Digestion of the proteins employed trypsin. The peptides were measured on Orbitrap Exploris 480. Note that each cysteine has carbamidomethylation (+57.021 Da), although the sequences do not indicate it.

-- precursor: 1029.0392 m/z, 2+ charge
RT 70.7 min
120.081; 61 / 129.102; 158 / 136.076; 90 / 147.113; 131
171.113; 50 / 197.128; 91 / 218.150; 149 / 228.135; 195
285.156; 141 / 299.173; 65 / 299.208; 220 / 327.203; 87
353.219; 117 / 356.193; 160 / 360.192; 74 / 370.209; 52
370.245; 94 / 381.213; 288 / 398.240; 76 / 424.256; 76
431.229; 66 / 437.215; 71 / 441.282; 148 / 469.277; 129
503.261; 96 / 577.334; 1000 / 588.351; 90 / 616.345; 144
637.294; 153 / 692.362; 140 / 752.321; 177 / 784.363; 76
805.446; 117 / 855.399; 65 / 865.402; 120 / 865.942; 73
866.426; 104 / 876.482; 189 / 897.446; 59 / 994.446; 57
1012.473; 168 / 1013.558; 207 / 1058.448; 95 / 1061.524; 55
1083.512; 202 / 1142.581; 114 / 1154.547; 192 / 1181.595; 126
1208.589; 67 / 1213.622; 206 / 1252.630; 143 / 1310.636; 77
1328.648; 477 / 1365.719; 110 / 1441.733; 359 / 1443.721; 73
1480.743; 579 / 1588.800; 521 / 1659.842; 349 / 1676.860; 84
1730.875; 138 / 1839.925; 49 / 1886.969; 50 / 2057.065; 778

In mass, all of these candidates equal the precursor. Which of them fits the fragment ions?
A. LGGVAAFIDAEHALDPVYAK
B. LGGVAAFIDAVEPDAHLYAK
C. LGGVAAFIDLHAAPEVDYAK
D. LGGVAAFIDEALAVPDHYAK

Candidate A: LGGVAAFIDAEHALDPVYAK. b and y ions matched to peaks: 28 for A, 20 for B, 19 for C and 20 for D.

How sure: confident
Assignments:
120.081: immonium F
129.102: y1-H2O
136.076: immonium Y
147.113: y1
171.113: b2
197.128: int(PV)
218.150: y2
228.135: b3
285.156: int(GGVA)
299.173: int(GVAA)
299.208: a4
327.203: b4
360.192: int(PVY)
370.245: a5
381.213: y3
398.240: b5
431.229: int(PVYA)
437.215: int(HALD)
441.282: a6
469.277: b6
577.334: y5
588.351: a7
616.345: b7
692.362: y6
805.446: y7
865.942: y16²⁺
876.482: y8
1142.581: y10
1181.595: b12
1213.622: y11
1252.630: b13
1310.636: y12-H2O
1328.648: y12
1365.719: b14
1441.733: y13
1480.743: b15
1588.800: y14
1659.842: y15
1676.860: b17
1730.875: y16
1839.925: b18
1886.969: y18
2057.065: prec